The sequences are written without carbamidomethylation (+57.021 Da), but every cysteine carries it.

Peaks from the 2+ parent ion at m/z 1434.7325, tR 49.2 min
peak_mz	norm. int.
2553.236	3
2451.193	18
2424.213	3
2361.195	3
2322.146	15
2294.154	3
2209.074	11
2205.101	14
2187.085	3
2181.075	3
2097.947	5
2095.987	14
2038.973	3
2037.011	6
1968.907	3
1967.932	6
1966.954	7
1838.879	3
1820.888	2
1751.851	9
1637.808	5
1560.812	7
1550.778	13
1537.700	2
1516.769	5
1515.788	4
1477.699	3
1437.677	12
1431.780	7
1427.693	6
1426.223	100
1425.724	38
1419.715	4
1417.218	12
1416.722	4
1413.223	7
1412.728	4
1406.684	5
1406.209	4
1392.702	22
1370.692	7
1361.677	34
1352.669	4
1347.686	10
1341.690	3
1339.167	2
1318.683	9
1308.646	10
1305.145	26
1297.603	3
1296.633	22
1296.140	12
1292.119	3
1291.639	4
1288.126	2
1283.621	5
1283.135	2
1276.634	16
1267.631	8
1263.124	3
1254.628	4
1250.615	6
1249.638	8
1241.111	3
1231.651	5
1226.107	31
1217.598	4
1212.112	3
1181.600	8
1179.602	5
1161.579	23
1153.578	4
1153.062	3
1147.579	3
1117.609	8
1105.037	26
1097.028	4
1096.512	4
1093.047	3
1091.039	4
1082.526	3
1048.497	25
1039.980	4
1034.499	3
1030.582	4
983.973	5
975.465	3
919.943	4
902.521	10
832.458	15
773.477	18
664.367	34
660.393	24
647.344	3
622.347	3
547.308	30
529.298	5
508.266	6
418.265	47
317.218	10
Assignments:
- y3, 317.218
- y4, 418.265
- y5, 547.308
- y6, 660.393
- y7, 773.477
- y8, 902.521
- y9, 1030.582
- y10, 1117.609
- y11, 1231.651
- y12, 1318.683
- y13, 1431.780
- y14, 1560.812
- y18, 2037.011
- y20, 2205.101
- y21, 2361.195
- y22^2, 1249.638
- y24^2, 1341.690
- b4, 508.266
- b5, 664.367
- b7, 832.458
- b10, 1179.602
- b11, 1308.646
- b12, 1437.677
- b13, 1550.778
- b14, 1637.808
- b15, 1751.851
- b16, 1838.879
- b16^2, 919.943
- b17, 1966.954
- b17^2, 983.973
- b18, 2095.987
- b18^2, 1048.497
- b19, 2209.074
- b19^2, 1105.037
- b20, 2322.146
- b20^2, 1161.579
- b21, 2451.193
- b21^2, 1226.107
- b22^2, 1276.634
- b23^2, 1305.145
- b24^2, 1361.677
- y5-H2O, 529.298
- y20-H2O, 2187.085
- y22-NH3^2, 1241.111
- b5-NH3, 647.344
- b16-H2O, 1820.888
- b17-NH3^2, 975.465
- b18-NH3^2, 1039.980
- b19-NH3^2, 1096.512
- b20-NH3^2, 1153.062
- b21-NH3^2, 1217.598
- b22-H2O^2, 1267.631
- b23-H2O^2, 1296.140
- b23-NH3^2, 1296.633
- b24-H2O^2, 1352.669
- a19, 2181.075
- a20, 2294.154
- precursor-H2O^2, 1425.724
- precursor-NH3^2, 1426.223
- b19-NH3^2 isotope, 1097.028
- b20-NH3^2 isotope, 1153.578
- b17 isotope, 1967.932
- b17 2nd isotope, 1968.907
ID: WAIHRPAPSYEELSNSQELLETGIK
Estimated probability: 99%
Precursor mass error: +1.8 ppm; Explained intensity: 82%; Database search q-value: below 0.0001; Taxon: Photorhabdus laumondii

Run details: Sample species: Photorhabdus laumondii. Proteolysis was carried out with trypsin. The instrument used was Q Exactive.